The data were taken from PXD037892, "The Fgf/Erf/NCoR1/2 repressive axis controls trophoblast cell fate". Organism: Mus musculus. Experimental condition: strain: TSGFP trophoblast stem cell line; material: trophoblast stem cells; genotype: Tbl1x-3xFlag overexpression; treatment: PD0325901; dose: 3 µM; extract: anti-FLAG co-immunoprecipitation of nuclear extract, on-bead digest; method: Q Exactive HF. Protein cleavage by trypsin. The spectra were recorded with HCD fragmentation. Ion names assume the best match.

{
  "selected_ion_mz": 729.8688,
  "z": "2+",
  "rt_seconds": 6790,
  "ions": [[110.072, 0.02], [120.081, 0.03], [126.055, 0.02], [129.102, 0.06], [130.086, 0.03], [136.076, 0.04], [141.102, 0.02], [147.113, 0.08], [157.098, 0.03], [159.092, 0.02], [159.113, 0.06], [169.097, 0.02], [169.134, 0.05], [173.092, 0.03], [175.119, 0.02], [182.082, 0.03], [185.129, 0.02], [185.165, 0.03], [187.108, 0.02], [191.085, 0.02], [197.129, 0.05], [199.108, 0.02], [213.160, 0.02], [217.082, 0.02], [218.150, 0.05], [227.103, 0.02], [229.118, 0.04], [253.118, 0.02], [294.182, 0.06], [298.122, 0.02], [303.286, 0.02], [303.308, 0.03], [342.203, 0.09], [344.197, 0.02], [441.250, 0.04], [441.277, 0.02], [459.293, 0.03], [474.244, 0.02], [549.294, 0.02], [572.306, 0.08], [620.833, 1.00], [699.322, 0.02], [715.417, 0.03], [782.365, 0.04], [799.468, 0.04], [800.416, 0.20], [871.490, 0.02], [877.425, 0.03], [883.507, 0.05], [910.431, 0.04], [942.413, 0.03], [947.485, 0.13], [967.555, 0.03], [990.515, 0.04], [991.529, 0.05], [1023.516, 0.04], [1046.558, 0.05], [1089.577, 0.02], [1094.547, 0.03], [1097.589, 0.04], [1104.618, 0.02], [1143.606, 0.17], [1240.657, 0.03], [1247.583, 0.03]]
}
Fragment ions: 147.11 (y1 +K), 218.15 (y2 +A), 459.29 (y4 +QL), 800.42 (y7 +PED), 947.49 (y8 +F), 474.24 (y8++), 1046.56 (y9 +V), 1143.61 (y10 +P), 572.31 (y10++), 1240.66 (y11 +P), 620.83 (y11++), 129.10 (y1-H2O), 130.09 (y1-NH3), 298.12 (b3-H2O), 191.09 (a2), 169.13 (int. PV-CO), 185.13 (int. LA), 197.13 (int. PV), 199.11 (int. PE-CO), 227.10 (int. PE), 294.18 (int. PPV), 344.20 (int. PVF), 441.25 (int. PPVF), 120.08 (imm(F))
Ranking: {"MSPPVFPEDQLAK": "99%"}
PTMs: none; Molecular formula: C66H103N15O20S; Cleavages seen: 8 of 12; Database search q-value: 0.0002; Source protein: Eomesodermin homolog (Eomes, O54839); Position in protein: 616-628; Taxon: Mus musculus; Measured neutral mass: 1457.723 Da